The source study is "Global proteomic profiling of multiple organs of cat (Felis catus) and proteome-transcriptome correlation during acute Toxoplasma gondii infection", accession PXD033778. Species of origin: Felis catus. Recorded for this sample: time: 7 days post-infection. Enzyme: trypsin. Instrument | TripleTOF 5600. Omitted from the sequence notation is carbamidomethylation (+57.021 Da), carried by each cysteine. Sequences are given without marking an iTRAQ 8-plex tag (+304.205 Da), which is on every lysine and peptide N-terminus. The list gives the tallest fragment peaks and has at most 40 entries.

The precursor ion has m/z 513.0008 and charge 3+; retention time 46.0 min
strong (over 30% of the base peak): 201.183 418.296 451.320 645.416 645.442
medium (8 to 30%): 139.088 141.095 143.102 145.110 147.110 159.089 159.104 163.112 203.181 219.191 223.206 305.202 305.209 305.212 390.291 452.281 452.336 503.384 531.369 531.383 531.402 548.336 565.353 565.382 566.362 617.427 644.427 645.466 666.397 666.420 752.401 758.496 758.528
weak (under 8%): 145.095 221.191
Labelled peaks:
451.32 → y1 +K
565.35 → y2 +N
666.42 → y3 +T
418.30 → b1 +I
531.38 → b2 +L
645.42 → b3 +N
758.50 → b4 +I
548.34 → y2-17
503.38 → a2
617.43 → a3
305.21 → intact tag
Possible identities:
- ILNILTNK (0.99)
PTMs: only the fixed ones | Molecular formula: C56[13C]14H125N17[15N]2O18 | Theoretical neutral mass: 1535.9860 Da | Backbone bonds with an ion: 7 of 7 | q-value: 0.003 | Protein match: Neurobeachin (NBEA, A0ABI7Z5N9) | Location: 2045-2052 | Residues whose order the peaks leave open: none